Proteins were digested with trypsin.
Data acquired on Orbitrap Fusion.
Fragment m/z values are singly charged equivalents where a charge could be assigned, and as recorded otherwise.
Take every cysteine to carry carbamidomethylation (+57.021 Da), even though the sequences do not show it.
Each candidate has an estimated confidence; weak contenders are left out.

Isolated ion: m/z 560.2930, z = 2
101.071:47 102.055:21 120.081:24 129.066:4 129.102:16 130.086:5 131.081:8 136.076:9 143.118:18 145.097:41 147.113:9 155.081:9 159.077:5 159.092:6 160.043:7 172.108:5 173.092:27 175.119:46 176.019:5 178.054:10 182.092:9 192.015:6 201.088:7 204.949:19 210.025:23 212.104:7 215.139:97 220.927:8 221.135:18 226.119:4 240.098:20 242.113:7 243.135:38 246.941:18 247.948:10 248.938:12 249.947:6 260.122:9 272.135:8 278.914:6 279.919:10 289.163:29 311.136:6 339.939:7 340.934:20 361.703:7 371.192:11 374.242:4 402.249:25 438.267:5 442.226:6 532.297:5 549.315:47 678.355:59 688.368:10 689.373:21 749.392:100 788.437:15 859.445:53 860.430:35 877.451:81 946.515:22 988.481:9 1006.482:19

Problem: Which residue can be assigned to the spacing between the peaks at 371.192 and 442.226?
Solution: That is a gap of 71.034, so it matches alanine (A) (residue mass 71.037).

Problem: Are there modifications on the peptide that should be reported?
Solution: None.

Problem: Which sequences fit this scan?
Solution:
1. LEQAEFLNR: 99%

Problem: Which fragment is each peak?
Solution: [(101.071, "Imm-Q"), (102.055, "Imm-E"), (120.081, "Imm-F"), (173.092, "AE-CO internal"), (175.119, "y1"), (201.088, "AE internal"), (215.139, "a2"), (243.135, "b2"), (272.135, "y2-NH3"), (289.163, "y2"), (371.192, "b3"), (402.249, "y3"), (442.226, "b4"), (532.297, "y4-NH3"), (549.315, "y4"), (678.355, "y5"), (749.392, "y6"), (859.445, "y7-H2O"), (860.430, "y7-NH3"), (877.451, "y7"), (988.481, "y8-H2O"), (1006.482, "y8")]

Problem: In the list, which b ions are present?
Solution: b2, b3 and b4.

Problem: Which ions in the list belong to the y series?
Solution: y1, y2, y3, y4, y5, y6, y7 and y8.